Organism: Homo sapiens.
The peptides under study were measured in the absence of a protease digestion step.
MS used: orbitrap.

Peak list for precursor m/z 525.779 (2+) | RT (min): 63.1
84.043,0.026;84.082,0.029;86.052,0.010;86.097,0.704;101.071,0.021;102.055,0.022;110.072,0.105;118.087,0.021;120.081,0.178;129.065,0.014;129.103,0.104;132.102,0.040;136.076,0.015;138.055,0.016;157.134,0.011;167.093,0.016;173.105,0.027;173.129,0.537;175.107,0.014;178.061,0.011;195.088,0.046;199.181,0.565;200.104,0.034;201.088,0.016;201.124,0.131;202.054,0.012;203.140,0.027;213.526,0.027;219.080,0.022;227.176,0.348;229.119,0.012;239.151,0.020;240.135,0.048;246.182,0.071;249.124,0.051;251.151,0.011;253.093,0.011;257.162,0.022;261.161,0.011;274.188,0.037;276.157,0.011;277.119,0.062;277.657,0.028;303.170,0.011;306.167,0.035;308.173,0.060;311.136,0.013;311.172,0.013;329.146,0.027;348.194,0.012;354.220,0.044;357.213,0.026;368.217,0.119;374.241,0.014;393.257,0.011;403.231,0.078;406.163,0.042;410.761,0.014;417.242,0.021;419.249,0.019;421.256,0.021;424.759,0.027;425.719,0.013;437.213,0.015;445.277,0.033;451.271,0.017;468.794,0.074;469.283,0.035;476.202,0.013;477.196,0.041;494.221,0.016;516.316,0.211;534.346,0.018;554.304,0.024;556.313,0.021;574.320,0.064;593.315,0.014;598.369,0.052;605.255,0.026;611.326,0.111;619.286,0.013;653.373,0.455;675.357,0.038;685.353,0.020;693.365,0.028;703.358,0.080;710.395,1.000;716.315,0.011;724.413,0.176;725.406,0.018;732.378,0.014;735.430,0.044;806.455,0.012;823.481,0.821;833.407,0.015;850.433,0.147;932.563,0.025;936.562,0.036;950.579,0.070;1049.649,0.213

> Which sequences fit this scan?
  SLFEEAQKV	99%

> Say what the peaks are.
118.087 = y1 +V | 246.182 = y2 +K | 374.241 = y3 +Q | 445.277 = y4 +A | 574.320 = y5 +E | 703.358 = y6 +E | 850.433 = y7 +F | 425.719 = y7^2 | 201.124 = b2 +SL | 348.194 = b3 +F | 357.213 = y3-NH3 | 556.313 = y5-H2O | 685.353 = y6-H2O | 833.407 = y7-NH3 | 173.129 = a2 | 311.136 = internal EAQ-H2O | 329.146 = internal EAQ | 406.163 = internal FEE | 477.196 = internal FEEA | 84.043 = immonium E-H2O | 84.082 = immonium K-NH3 | 86.097 = immonium L/I | 101.071 = immonium Q | 102.055 = immonium E | 120.081 = immonium F
Probable co-eluting peptide: LLIGHLERV (2+), giving 227.176 = b2 | 274.188 = y2 | 403.231 = y3 | 516.316 = y4 | 653.373 = y5 | 710.395 = y6 | 823.481 = y7 | 932.563 = b8 | 936.562 = y8